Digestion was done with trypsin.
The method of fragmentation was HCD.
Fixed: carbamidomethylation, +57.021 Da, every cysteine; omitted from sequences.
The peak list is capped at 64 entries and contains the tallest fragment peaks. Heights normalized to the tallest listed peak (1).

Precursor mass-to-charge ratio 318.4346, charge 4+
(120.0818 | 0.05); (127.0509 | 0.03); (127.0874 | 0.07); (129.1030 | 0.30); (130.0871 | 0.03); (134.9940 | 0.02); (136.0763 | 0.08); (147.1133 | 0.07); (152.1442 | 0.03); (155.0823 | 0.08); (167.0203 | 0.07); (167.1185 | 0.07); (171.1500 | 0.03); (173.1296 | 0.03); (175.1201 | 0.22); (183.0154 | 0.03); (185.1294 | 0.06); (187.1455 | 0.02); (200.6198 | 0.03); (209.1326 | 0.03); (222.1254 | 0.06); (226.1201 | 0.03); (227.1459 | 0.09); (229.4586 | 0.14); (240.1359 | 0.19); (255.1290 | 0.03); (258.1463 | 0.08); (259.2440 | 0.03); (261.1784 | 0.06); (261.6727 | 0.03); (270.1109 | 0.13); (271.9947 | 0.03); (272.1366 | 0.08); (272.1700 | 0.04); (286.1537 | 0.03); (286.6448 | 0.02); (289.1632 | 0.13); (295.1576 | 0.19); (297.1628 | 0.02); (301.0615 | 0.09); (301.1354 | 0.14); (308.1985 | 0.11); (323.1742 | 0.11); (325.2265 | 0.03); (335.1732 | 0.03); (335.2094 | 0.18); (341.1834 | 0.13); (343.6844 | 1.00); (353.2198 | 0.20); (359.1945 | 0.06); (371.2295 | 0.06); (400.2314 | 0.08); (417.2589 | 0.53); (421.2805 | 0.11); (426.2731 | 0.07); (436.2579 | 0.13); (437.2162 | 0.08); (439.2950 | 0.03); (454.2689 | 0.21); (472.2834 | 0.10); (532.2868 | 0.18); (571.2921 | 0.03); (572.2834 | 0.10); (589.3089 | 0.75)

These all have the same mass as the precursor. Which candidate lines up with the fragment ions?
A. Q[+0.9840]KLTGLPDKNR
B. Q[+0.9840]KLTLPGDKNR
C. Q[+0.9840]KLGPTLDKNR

(B)
In terms of matched b and y ions, the counts are 9 for A, 13 for B and 7 for C.

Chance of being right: 99%
Peaks accounted for:
- y1, 175.1201
- y2, 289.1632
- y3, 417.2589
- y3^2+, 209.1326
- y4, 532.2868
- y5, 589.3089
- y5^2+, 295.1576
- y6^2+, 343.6844
- y6^3+, 229.4586
- y7^2+, 400.2314
- b2, 258.1463
- b3, 371.2295
- b4, 472.2834
- y2-NH3, 272.1366
- y3-NH3^2+, 200.6198
- y5-H2O, 571.2921
- y5-NH3, 572.2834
- y5-H2O^2+, 286.1537
- y5-NH3^2+, 286.6448
- y6-NH3^2+, 335.1732
- b2-H2O, 240.1359
- b3-H2O, 353.2198
- b4-H2O, 454.2689
- int(PG-CO), 127.0874
- int(PG), 155.0823
- int(PGD), 270.1109